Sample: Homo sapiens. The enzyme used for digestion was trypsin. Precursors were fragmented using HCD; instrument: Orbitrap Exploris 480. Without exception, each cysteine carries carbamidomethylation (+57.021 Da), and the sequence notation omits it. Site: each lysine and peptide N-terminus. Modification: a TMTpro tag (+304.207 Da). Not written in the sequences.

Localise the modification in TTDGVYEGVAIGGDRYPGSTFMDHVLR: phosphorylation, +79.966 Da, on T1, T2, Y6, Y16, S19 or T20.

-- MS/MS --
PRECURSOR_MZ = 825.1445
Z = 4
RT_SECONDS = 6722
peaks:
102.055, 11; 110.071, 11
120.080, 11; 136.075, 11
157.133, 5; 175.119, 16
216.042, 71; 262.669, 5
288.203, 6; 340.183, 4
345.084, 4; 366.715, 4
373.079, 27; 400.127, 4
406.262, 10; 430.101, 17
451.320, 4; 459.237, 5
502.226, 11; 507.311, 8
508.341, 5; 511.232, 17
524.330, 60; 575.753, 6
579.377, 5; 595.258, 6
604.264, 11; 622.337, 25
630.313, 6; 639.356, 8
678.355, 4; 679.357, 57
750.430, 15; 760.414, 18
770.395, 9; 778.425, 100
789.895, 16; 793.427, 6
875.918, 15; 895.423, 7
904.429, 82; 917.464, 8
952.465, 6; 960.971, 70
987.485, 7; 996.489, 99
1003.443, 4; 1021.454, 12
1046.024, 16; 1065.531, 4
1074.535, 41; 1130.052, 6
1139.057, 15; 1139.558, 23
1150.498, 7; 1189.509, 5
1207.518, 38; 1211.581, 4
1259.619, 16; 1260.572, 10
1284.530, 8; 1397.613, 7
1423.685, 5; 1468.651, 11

The modification is located at Y6, i.e. TTDGVY[Phospho]EGVAIGGDRYPGSTFMDHVLR. Fits Y6, not T2: b4 at 679.357, b5 at 778.425 and y22^2 at 1260.572. Agreement with b4 at 679.357, b5 at 778.425 and y22^2 at 1260.572 is found for Y6 but not for T1. y16^2 at 904.429, y17^2 at 960.971 and y18^2 at 996.489 will fit Y6 but will not fit Y16.

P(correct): 0.99
Fragment matches:
175.119 → y1 +R
288.203 → y2 +L
524.330 → y4 +HV
262.669 → y4^2
639.356 → y5 +D
770.395 → y6 +M
917.464 → y7 +F
459.237 → y7^2
1259.619 → y11
630.313 → y11^2
789.895 → y13^2 +RY
875.918 → y15^2 +GD
904.429 → y16^2 +G
960.971 → y17^2 +I
996.489 → y18^2 +A
1046.024 → y19^2 +V
1074.535 → y20^2 +G
1139.057 → y21^2 +E
1260.572 → y22^2 +Y[Phospho]
406.262 → b1 +T
507.311 → b2 +T
622.337 → b3 +D
679.357 → b4 +G
778.425 → b5 +V
1021.454 → b6 +Y[Phospho]
1150.498 → b7 +E
1207.518 → b8 +G
895.423 → y16-H2O^2
952.465 → y17-NH3^2
987.485 → y18-H2O^2
1065.531 → y20-H2O^2
1130.052 → y21-H2O^2
760.414 → b5-H2O
1003.443 → b6-H2O
1189.509 → b8-H2O
750.430 → a5
345.084 → internal Y[Phospho]E-CO
373.079 → internal Y[Phospho]E
400.127 → internal GVY[Phospho]
430.101 → internal Y[Phospho]EG
102.055 → immonium E
110.071 → immonium H
120.080 → immonium F
136.075 → immonium Y
216.042 → immonium Y(ph)
1139.558 → y21^2 iso1